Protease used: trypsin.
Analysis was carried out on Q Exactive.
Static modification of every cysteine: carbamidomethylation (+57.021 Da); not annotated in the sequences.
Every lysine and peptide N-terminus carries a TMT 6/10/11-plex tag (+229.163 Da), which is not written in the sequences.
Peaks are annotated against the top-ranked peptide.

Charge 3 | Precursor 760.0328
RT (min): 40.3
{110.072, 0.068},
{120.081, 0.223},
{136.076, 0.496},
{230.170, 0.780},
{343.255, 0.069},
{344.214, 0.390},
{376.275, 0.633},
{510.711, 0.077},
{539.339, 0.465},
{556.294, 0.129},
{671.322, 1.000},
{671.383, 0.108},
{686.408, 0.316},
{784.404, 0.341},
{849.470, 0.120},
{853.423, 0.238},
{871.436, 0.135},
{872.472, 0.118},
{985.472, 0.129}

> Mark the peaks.
imm(F) 120.081, imm(Y) 136.076, whole tag 230.170, b1 344.214, y1 376.275, y2 539.339, b3 556.294, b4 671.322, y3 686.408, b5 784.404, b6-H2O 853.423, b6 871.436, y5 872.472, b7 985.472

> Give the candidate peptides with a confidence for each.
NPDDISNEEYGEFYK - 0.99

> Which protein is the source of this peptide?
Heat shock protein HSP 90-beta (hsp90ab1, O57521), residues 291 to 305.